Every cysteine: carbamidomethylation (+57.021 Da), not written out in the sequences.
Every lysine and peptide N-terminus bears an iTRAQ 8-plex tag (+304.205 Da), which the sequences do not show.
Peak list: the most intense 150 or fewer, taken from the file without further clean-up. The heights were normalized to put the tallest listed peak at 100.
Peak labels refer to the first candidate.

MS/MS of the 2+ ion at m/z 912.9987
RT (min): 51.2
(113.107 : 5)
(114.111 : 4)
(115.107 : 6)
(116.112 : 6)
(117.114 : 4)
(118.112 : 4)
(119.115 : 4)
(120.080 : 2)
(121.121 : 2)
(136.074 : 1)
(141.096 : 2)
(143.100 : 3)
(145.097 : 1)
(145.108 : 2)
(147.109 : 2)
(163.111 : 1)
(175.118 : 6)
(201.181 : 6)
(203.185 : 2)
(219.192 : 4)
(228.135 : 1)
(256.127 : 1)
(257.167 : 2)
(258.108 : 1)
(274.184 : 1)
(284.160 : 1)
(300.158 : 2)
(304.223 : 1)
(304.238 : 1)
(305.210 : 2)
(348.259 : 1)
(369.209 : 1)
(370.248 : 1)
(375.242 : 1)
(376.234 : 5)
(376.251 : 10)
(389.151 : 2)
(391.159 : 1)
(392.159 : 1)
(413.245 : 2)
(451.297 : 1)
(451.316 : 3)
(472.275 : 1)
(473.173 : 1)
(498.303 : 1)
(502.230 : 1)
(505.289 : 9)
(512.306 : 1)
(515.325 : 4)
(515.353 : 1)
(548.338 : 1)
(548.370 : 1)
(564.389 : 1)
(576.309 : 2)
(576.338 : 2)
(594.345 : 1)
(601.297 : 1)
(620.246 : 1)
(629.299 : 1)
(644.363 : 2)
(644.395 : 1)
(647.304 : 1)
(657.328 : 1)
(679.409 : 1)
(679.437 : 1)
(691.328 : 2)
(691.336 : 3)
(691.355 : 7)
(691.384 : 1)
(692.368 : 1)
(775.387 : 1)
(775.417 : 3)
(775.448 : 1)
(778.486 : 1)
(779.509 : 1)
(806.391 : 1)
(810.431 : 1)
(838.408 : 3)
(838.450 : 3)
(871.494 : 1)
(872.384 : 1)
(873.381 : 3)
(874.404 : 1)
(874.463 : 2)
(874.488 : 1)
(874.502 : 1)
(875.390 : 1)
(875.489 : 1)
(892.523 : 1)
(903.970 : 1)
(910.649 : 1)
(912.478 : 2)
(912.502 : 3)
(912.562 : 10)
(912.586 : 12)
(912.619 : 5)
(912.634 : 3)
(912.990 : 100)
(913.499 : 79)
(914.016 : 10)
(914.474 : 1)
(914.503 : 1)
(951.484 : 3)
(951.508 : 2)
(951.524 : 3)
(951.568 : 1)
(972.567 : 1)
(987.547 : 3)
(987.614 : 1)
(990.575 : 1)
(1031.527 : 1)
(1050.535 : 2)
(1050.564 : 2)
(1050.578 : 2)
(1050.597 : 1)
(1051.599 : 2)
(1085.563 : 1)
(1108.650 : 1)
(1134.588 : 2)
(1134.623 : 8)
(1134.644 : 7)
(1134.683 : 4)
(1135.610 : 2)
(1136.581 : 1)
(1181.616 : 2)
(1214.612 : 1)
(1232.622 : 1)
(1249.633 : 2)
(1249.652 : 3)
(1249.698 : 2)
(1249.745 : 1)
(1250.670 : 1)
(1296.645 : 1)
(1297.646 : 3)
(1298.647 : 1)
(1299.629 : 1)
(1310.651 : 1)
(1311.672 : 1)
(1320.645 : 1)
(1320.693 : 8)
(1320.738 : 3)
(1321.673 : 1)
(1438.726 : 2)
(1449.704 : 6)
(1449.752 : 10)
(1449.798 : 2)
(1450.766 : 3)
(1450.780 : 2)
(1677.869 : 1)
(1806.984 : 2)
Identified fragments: y1 (175.118); y2 (274.184); y4 (515.325); y5 (644.363); y6 (775.417); y7 (874.488); y8 (987.547); y9 (1134.644); y10 (1249.652); y11 (1320.693); y12 (1449.752); b1 (376.251); b2 (505.289); b3 (576.338); b4 (691.355); b5 (838.408); b6 (951.508); b7 (1050.578); b8 (1181.616); b9 (1310.651); b10 (1438.726); y3-NH3 (370.248); y4-NH3 (498.303); y10-NH3 (1232.622); a1 (348.259); a3 (548.338); a5 (810.431); precursor^2 (912.990); internal-MEQ (389.151); internal-MEQL (502.230); whole tag (305.210); tag reporter (113.107); tag reporter (114.111); tag reporter (115.107); tag reporter (116.112); tag reporter (117.114); tag reporter (118.112); tag reporter (119.115); tag reporter (121.121); precursor^2 isotope (913.499); y12 isotope (1450.766)
Proposed peptide: AEADFLVMEQLVR
Certainty: 0.99
Modifications: only the fixed ones; Calculated mass: 1823.9758 Da; Precursor error: +3.8 ppm; Order taken from the database: none

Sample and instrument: Source species: Arachis hypogaea. Sample details: run type: fraction series; material: shell; extract: high-pH reversed-phase peptide fraction; itraq channels: mixed treatment conditions. Proteolysis was carried out with trypsin. For these measurements the instrument was TripleTOF 5600.